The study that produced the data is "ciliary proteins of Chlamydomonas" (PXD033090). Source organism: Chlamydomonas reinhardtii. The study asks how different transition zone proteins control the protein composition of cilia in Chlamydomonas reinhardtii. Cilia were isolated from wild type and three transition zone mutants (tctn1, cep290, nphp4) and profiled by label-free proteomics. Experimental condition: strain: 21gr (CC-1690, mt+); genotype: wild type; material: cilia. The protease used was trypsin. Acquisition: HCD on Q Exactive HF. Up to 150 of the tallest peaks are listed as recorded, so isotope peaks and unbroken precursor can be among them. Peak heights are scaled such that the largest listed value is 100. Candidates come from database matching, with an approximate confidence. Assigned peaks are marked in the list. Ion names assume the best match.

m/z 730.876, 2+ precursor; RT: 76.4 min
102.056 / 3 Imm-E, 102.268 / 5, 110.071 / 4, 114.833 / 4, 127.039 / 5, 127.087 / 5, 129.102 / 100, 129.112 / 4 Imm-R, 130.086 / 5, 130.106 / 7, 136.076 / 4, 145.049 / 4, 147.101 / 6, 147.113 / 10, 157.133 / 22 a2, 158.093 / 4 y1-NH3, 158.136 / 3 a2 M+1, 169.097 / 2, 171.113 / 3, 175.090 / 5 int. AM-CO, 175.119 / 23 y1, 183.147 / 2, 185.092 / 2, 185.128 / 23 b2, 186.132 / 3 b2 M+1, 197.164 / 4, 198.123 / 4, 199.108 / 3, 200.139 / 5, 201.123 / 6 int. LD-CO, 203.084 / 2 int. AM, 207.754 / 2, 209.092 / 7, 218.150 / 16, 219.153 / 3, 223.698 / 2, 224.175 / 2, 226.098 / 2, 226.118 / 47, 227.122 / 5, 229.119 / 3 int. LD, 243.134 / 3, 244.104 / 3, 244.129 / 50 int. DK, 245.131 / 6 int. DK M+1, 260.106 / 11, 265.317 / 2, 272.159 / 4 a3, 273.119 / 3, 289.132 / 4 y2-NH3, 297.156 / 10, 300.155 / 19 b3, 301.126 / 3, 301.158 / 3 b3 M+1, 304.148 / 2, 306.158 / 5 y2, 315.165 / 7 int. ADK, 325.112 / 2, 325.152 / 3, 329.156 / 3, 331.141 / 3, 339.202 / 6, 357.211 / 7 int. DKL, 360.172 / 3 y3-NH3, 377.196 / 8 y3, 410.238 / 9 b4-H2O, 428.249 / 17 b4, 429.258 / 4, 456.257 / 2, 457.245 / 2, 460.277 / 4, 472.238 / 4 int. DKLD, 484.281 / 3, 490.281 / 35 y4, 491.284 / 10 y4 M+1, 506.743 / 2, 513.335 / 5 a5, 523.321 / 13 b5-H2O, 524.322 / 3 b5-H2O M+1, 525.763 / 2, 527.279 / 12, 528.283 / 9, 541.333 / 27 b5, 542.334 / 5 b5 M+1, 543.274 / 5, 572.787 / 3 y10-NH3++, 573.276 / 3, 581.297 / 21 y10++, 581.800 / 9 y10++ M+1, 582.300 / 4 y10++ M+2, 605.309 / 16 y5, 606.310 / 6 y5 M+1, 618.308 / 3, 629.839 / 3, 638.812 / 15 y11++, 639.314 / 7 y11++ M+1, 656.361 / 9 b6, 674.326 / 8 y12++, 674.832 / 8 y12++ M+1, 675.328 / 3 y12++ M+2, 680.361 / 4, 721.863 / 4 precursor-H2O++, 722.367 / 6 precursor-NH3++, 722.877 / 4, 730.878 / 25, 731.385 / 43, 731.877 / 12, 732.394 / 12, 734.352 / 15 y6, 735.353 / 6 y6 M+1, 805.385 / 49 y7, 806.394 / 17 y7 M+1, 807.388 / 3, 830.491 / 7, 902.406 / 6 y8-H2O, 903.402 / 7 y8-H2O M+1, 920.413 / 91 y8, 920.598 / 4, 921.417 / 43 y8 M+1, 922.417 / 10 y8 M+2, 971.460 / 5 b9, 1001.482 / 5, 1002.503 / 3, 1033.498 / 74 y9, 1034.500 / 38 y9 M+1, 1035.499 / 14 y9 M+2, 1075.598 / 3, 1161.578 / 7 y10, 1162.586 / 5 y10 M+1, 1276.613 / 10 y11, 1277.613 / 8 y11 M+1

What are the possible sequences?
LADKLDAEDLAMR [almost certain]

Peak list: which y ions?
y1, y2, y3, y4, y5, y6, y7, y8, y9, y10, y11 and y12.

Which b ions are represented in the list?
b2, b3, b4, b5, b6 and b9.